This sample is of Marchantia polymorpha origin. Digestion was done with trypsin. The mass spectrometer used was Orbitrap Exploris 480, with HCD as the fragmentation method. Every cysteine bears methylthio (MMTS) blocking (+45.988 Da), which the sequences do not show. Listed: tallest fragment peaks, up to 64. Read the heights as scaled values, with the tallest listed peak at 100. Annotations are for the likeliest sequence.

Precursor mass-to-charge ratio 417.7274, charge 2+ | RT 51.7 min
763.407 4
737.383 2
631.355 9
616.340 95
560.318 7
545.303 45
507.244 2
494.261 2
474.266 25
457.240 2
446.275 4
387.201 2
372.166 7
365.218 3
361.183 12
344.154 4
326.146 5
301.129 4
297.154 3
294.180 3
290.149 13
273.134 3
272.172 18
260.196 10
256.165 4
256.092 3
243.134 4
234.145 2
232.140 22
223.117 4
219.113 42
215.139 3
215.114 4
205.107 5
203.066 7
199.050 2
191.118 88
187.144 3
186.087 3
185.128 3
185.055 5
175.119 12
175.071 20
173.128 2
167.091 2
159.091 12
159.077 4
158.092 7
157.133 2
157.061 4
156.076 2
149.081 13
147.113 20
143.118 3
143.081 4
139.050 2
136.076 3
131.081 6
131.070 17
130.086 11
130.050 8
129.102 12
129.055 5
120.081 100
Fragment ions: imm. F = 120.08; int. AA = 143.08; int. AL-28 = 157.13; y1-17 = 158.09; y1 = 175.12; int. AL = 185.13; a2 = 191.12; y2-17 = 215.11; int. LE-28 = 215.14; b2 = 219.11; y2 = 232.14; int. LE = 243.13; int. AAL = 256.17; b3 = 290.15; y3-17 = 344.15; b4 = 361.18; a5 = 446.28; y4-17 = 457.24; b5 = 474.27; y5 = 545.30; y6 = 616.34; y7 = 763.41
Potential peptides:
1) AFAALEGR - 0.99
Modified residues: none; Chemical formula: C37H59N11O11; Calculated monoisotopic mass: 833.4396 Da; Mass error: +0.8 ppm; Matched intensity: 66%; Backbone bonds with an ion: 7 of 7; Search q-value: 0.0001; Protein's organism: Marchantia polymorpha; Order taken from the database: none